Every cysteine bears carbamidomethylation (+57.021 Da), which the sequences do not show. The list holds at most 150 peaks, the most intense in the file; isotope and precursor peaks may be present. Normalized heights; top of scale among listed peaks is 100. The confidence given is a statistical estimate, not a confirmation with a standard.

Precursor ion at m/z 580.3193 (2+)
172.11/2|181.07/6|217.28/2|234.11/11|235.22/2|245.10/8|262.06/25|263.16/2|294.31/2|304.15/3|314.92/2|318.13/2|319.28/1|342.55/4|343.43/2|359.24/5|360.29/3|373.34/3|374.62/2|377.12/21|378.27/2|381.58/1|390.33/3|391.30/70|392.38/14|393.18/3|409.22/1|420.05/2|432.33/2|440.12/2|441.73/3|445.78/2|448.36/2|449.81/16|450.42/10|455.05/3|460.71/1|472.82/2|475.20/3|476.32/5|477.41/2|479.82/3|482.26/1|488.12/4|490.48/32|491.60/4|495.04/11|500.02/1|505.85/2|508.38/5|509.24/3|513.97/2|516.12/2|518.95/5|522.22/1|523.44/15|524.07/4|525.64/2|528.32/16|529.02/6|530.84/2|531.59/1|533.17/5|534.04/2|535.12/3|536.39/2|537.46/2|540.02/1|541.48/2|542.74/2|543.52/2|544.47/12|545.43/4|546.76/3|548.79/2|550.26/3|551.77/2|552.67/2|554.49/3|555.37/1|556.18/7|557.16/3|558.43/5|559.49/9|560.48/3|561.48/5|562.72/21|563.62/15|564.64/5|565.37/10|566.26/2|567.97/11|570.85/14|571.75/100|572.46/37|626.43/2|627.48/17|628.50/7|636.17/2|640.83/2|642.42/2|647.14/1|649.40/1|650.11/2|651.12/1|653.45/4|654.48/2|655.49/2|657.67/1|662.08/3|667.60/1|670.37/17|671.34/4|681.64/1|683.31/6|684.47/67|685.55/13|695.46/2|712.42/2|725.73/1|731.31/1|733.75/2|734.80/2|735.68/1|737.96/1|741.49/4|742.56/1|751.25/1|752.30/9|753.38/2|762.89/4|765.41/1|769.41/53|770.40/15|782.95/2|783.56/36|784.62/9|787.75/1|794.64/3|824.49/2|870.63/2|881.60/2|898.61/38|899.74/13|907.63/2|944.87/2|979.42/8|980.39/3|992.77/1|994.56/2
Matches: {"NFDVGHVPIR[Label:13C(6)]": "almost certain, 99%"}
Precursor mass error: -0.1 ppm
From protein: Methionine aminopeptidase 2 (Metap2, O08663)
Position in protein: 386-395
Taxon: Mus musculus
Measured neutral mass: 1158.624 Da
Residues the ladder does not order: none
Peak assignments: 294.31: y2; 391.30: y3; 490.48: y4; 627.48: y5; 684.47: y6; 783.56: y7; 898.61: y8; 449.81: y8 2+; 523.44: y9 2+; 262.06: b2; 377.12: b3; 476.32: b4; 670.37: b6; 769.41: b7; 979.42: b9; 373.34: y3-H2O; 245.10: b2-NH3; 359.24: b3-H2O; 752.30: b7-NH3; 234.11: a2; 571.75: precursor-H2O 2+; 378.27: b3 13C; 392.38: y3 13C; 477.41: b4 13C; 491.60: y4 13C; 628.50: y5 13C; 671.34: b6 13C; 685.55: y6 13C; 753.38: b7-NH3 13C; 770.40: b7 13C; 784.62: y7 13C; 899.74: y8 13C; 980.39: b9 13C

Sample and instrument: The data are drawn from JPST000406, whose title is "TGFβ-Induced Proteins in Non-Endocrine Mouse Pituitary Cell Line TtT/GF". The analysed material came from Mus musculus. Recorded for this sample: strain: TtT/GF; material: cultured cells; silac mix: vehicle (light) and TGFβ (heavy); fraction: fraction 14. Protease used: trypsin. Tandem mass spectra were obtained on LTQ Orbitrap. Fragment tolerance: 0.5 m/z.